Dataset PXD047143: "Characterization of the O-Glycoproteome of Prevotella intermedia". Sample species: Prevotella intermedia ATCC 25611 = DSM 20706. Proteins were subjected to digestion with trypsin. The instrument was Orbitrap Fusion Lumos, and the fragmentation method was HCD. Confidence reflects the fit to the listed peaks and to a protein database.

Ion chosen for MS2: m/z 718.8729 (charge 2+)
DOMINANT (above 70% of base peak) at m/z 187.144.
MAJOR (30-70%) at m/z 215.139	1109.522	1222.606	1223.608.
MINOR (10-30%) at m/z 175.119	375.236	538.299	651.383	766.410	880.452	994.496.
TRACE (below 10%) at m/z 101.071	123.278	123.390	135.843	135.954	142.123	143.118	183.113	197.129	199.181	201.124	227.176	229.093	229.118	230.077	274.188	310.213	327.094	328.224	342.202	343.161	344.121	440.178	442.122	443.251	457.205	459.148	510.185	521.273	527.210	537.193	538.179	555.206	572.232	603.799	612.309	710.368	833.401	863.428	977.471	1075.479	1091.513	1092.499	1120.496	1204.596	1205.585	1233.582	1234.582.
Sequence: TLLDNNDIYTVR (0.99)
PTMs: none | Calculated monoisotopic mass: 1435.7307 Da | Precursor error: +0.4 ppm | Share of listed intensity explained: 93% | Bond coverage: 10 of 11 | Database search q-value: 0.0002 | Order not fixed by the main ion series: T1-L2
Peak identities: [(175.119, "y1"), (183.113, "internal-TV-H2O"), (187.144, "a2"), (197.129, "b2-H2O"), (199.181, "internal-LL-CO"), (201.124, "internal-TV"), (215.139, "b2"), (227.176, "internal-LL"), (229.093, "internal-NN"), (229.118, "internal-LD"), (230.077, "internal-DN"), (274.188, "y2"), (310.213, "b3-H2O"), (328.224, "b3"), (342.202, "internal-LLD"), (343.161, "internal-LDN"), (344.121, "internal-DNN"), (375.236, "y3"), (443.251, "b4"), (457.205, "internal-LDNN"), (459.148, "internal-DNND"), (521.273, "y4-NH3"), (538.299, "y4"), (651.383, "y5"), (766.410, "y6"), (863.428, "y7-NH3"), (880.452, "y7"), (977.471, "y8-NH3"), (994.496, "y8"), (1091.513, "y9-H2O"), (1092.499, "y9-NH3"), (1109.522, "y9"), (1204.596, "y10-H2O"), (1205.585, "y10-NH3"), (1222.606, "y10"), (1223.608, "y10 13C")]